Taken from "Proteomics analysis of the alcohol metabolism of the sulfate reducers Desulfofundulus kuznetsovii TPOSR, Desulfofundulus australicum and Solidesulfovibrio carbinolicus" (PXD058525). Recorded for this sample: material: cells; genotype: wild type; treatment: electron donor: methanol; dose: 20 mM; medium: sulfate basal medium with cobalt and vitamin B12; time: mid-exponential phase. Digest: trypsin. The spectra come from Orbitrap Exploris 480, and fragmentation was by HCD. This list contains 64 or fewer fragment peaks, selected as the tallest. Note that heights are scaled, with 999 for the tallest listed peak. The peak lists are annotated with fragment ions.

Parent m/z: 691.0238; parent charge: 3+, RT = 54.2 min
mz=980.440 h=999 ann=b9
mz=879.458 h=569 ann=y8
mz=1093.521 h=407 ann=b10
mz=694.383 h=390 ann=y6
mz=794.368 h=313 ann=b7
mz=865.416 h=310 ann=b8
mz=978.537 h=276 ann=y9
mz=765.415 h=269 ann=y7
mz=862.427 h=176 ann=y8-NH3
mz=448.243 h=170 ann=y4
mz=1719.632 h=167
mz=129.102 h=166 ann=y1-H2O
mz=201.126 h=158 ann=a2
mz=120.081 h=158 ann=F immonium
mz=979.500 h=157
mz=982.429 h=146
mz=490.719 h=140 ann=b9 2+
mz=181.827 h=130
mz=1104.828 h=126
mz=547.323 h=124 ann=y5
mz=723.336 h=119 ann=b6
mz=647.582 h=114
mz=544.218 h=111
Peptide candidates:
1) DLHIDEAADIVNAFVDSVK (99%)
Molecular formula: C91H143N23O32; Calculated mass: 2070.0269 Da; Precursor error: +10.9 ppm; Bonds covered: 10 of 18; Protein: Integration host factor subunit beta (C3Y92_12065, A0A4P6HLN4); Observed mass: 2070.050 Da; Residues the ladder does not order: D1-E6, D16-K19